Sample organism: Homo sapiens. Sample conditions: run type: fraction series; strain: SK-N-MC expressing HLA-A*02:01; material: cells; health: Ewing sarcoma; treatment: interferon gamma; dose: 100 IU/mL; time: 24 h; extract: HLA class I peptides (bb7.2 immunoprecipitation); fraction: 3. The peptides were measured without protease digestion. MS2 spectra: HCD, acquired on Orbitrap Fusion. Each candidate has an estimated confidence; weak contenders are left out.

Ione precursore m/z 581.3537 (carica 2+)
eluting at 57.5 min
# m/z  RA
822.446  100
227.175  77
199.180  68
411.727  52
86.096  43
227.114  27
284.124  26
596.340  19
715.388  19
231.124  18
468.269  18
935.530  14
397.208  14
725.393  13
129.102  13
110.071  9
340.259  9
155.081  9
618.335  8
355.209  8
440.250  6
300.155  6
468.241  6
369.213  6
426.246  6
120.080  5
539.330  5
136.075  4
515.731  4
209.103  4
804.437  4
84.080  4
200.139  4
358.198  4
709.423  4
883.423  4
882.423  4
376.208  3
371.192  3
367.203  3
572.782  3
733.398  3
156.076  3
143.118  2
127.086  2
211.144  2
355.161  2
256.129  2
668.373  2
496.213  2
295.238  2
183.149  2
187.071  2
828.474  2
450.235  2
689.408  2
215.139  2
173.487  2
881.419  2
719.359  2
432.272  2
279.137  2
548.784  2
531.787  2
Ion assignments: 84.080 imm. K-NH3, 86.096 imm. L/I, 110.071 imm. H, 127.086 internal-PG-CO, 155.081 internal-PG, 183.149 internal-LP-CO, 187.071 internal-GE, 199.180 a2, 200.139 internal-AK, 209.103 y2-H2O, 211.144 internal-LP, 227.114 y2, 227.175 b2, 284.124 internal-PGE, 300.155 internal-GEL, 340.259 b3, 355.209 y3, 371.192 internal-GELA, 397.208 internal-LPGE, 411.727 y8(2+), 426.246 y4, 468.269 y9(2+), 539.330 y5, 596.340 internal-PGELAK, 668.373 y6, 725.393 y7, 804.437 y8-H2O, 822.446 y8, 935.530 y9
Sequences that fit: {"LLLPGELAKHA": "99%"}
Modified residues: none; Chemical formula: C54H92N14O14; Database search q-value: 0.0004